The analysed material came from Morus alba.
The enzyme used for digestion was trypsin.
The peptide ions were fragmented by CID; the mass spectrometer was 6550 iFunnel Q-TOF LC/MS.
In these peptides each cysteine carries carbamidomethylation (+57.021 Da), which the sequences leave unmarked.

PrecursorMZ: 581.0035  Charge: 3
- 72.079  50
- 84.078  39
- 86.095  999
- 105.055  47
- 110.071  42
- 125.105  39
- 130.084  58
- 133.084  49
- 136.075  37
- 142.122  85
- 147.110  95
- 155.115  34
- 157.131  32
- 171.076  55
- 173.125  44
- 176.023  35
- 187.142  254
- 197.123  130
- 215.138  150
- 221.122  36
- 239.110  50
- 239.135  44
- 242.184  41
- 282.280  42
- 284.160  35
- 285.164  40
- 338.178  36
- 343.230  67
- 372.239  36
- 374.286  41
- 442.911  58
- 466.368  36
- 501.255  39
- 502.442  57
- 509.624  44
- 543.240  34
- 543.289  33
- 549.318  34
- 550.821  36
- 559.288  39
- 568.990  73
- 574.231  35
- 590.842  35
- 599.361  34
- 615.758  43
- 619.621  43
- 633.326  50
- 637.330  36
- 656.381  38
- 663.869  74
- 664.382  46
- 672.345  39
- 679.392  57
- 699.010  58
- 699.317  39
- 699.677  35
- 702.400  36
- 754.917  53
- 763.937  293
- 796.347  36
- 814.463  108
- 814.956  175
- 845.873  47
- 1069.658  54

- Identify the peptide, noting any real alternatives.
  ITSLEQIYLHSLPVK [0.99]

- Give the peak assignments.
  [(86.095, "immonium L/I"), (763.937, "y13 2+"), (187.142, "a2"), (215.138, "b2"), (814.463, "y14 2+"), (147.110, "y1"), (663.869, "y11 2+"), (343.230, "y3"), (130.084, "y1-NH3"), (1069.658, "y9"), (754.917, "y13-H2O 2+"), (72.079, "immonium V"), (509.624, "y13 3+"), (110.071, "immonium H"), (672.345, "b6"), (136.075, "immonium Y"), (338.178, "int LHS"), (284.160, "b3-H2O"), (590.842, "y10-NH3 2+"), (599.361, "y10 2+")]